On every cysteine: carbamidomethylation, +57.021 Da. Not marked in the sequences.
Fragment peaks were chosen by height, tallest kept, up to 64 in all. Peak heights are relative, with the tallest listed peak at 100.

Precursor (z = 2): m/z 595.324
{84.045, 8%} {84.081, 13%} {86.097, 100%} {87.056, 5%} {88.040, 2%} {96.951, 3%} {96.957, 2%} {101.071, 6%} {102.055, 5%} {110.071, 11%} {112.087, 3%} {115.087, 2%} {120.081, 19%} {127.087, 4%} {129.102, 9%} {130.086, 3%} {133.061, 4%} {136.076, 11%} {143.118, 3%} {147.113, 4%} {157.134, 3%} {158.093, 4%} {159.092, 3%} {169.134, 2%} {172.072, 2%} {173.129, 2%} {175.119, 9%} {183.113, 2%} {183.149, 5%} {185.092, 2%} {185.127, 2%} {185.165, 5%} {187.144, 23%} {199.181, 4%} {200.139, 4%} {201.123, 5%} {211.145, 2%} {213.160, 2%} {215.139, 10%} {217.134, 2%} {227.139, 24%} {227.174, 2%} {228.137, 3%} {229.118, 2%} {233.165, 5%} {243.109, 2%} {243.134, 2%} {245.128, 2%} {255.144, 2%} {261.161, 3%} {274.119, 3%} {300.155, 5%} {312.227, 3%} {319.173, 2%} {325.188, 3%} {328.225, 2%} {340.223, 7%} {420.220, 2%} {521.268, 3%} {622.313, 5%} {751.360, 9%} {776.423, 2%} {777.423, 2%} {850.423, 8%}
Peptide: [Acetyl]-ALLVETTTSGR (99%)
PTMs: acetylation on the N-terminus; Molecular formula: C50H88N14O19; Theoretical neutral mass: 1188.6350 Da; Measured neutral mass: 1188.633 Da; Stretches of unproven order: A1-L2, S9-G10
Peak assignments:
86.097: imm(L/I)
227.139: b2
175.119: y1
751.360: y7
850.423: y8
84.045: imm(E-18)
340.223: b3
185.165: int(LV-28)
622.313: y6
201.123: int(VE-28)
102.055: imm(E)
158.093: y1-17
199.181: int(LL-28)
312.227: a3
521.268: y5
112.087: imm(R-17)
319.173: y3
213.160: int(LV)
229.118: int(VE)
420.220: y4
227.174: int(LL)

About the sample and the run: Protease: trypsin. The peptide ions were fragmented by HCD.